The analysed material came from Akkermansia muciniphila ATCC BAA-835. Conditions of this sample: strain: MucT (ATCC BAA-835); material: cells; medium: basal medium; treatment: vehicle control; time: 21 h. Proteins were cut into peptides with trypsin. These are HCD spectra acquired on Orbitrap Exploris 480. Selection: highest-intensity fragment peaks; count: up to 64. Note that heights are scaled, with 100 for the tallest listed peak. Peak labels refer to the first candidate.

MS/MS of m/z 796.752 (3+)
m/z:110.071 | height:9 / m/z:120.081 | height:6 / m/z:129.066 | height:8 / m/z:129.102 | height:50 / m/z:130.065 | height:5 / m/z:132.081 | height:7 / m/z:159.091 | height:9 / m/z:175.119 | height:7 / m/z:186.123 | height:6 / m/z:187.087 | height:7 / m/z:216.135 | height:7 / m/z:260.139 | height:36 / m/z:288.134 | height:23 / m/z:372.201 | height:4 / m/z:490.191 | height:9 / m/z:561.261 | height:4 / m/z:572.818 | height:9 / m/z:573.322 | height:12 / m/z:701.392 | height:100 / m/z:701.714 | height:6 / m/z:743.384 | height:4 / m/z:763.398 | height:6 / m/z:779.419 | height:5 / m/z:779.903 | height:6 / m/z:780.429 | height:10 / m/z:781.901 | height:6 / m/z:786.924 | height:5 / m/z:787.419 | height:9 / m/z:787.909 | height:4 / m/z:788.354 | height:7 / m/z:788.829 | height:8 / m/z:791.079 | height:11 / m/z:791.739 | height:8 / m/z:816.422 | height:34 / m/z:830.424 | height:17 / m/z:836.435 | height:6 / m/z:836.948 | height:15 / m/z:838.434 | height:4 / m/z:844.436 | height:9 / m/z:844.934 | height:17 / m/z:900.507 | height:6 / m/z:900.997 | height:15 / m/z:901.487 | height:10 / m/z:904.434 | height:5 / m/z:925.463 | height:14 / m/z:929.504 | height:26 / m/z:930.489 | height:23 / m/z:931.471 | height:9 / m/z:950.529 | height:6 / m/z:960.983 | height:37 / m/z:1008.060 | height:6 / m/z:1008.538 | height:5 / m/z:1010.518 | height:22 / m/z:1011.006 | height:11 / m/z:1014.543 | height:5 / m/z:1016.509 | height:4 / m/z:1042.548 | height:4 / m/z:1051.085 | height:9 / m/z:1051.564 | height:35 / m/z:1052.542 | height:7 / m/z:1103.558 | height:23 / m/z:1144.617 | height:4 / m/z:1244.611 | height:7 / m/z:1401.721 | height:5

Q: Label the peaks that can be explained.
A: 175.119: y1, 701.392: y7, 816.422: y8, 929.504: y9, 1144.617: y11, 572.818: y11 2+, 779.903: y15 2+, 836.435: y16 2+, 900.507: y17 2+, 288.134: b2, 490.191: b4, 901.487: b8, 1014.543: b9, 1244.611: b11, 786.924: b14 2+, 844.436: b15 2+, 1042.548: y20-NH3 2+, 260.139: a2, 791.079: parent-NH3 3+, 159.091: Imm-W, 573.322: y11 2+ M+1

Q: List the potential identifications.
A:
1. TWSDVKIAIDDSKIDPSLGATR [99%]

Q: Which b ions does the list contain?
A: b2, b4, b8, b9, b11, b14 and b15.